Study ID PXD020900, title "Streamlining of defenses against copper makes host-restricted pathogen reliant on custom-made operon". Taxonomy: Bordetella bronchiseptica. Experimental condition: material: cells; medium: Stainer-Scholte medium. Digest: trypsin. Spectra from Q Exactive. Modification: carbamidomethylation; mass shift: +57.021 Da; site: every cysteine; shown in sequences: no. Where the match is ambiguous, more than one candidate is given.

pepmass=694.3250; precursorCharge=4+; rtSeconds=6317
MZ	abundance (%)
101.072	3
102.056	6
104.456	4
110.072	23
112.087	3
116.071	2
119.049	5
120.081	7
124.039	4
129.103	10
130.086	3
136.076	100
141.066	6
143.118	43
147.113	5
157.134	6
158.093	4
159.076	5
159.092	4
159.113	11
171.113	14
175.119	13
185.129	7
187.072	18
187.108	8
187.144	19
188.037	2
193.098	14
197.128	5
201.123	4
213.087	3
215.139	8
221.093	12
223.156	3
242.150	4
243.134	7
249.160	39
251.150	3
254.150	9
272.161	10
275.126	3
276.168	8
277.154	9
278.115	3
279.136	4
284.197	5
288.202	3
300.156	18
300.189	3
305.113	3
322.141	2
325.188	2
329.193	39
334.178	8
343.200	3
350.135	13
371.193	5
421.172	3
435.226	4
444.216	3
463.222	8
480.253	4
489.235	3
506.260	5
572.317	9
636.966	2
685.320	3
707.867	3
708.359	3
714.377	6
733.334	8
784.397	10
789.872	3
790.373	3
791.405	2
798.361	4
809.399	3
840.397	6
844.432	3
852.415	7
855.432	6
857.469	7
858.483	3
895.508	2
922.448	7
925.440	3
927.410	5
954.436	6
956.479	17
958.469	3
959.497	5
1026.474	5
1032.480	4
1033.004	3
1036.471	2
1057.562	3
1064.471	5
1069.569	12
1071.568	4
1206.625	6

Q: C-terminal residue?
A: Arginine [R].

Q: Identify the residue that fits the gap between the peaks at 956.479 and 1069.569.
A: The match is leucine or isoleucine (L/I): gap 113.090, residue mass 113.084.

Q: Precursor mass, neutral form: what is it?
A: The neutral mass is 2773.271 Da, from (m/z − 1.00728) × 4.

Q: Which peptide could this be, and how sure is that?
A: IYGELAGYGM[Oxidation]SSDAHHITAPDKDGPR (prob. 0.99)

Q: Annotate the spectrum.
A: immonium Y 136.08 | a2 249.16 | y3 329.19 | immonium H 110.07 | int IT-CO 187.14 | int GEL 300.16 | int GE 187.07 | y9 956.48 | int YG-CO 193.10 | y1 175.12 | int YGE 350.14 | int YG 221.09 | y10 1069.57 | y7 784.40 | y5 572.32 | b2 277.15 | int IT 215.14 | b3 334.18 | b4 463.22 | int EL 243.13 | y16(2+) 852.42 | int LA 185.13 | y18(2+) 954.44 | int LA-CO 157.13 | immonium E 102.06 | y11 1206.63 | y8 855.43 | int GE-CO 159.08 | int GELA 371.19 | int IT-H2O 197.13 | y20(2+) 1064.47 | y20-CH4SO(2+) 1032.48 | y1-NH3 158.09 | int LAG 242.15 | a4 435.23 | prec(3+) 925.44 | int HI 251.15 | int HI-CO 223.16 | immonium R-NH3 112.09 | int GYG 278.12 | int HH 275.13 | y13(2+) 707.87 | int PD 213.09 | y4 444.22

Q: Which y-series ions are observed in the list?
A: y1, y3, y4, y5, y7, y8, y9, y10, y11, y13, y16, y18 and y20.

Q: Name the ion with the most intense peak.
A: At m/z 136.076: immonium Y, corresponding to the immonium ion of tyrosine.

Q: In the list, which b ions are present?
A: b2, b3 and b4.

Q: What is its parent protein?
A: 3-oxoacyl-[acyl-carrier-protein] synthase 2 (fabF, A0ABR4RK43), residues 253 to 278.